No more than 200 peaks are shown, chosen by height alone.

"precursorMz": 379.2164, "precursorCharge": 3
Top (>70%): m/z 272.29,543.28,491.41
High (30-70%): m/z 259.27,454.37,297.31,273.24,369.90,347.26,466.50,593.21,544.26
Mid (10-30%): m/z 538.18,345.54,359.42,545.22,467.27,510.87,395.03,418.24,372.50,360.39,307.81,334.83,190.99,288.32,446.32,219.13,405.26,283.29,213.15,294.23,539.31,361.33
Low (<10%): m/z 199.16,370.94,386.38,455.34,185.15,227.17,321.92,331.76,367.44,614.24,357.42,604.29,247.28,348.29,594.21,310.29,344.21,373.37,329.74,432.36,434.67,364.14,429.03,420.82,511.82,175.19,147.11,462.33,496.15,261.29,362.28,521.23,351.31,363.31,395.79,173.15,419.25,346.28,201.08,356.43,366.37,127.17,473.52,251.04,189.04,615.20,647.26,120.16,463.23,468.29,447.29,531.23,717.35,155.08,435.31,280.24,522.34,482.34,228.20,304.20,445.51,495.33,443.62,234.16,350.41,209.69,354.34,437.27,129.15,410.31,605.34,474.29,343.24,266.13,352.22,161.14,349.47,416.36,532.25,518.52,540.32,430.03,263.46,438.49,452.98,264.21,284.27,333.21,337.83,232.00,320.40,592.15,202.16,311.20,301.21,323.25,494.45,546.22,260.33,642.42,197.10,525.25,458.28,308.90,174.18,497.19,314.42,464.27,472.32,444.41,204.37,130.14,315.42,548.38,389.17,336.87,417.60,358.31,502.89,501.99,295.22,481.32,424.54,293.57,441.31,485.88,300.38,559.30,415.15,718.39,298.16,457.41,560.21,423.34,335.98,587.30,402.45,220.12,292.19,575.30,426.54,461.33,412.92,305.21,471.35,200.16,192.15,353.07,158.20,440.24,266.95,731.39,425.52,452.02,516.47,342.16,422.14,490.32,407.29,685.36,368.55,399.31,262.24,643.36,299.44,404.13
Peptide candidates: {"GPLHGMPVSIK": "very likely, 90%"}
PTMs: none; Elemental formula: C51H86N14O13S; Matched intensity: 34%; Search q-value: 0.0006; Neutral mass: 1134.627 Da; Order not fixed by the main ion series: G1-P2, L3-H4, G5-M6, S9-I10
Peak assignments: 147.11 y1; 155.08 b2; 272.29 y5^2; 288.32 b6-18^2; 297.31 b6^2; 345.54 b7^2; 347.26 y3; 386.38 b8-18^2; 395.03 b8^2; 405.26 b4; 446.32 y4; 447.29 y4 iso1; 491.41 y9^2; 543.28 y5; 544.26 y5 iso1; 593.21 b6; 594.21 b6 iso1

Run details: The sample was prepared from Magallana gigas. Sample details: material: gill mitochondria; extract: phosphoprotein-enriched mitochondrial proteins. Digestion: trypsin. Fragment masses are of low resolution, good to about 0.5 m/z.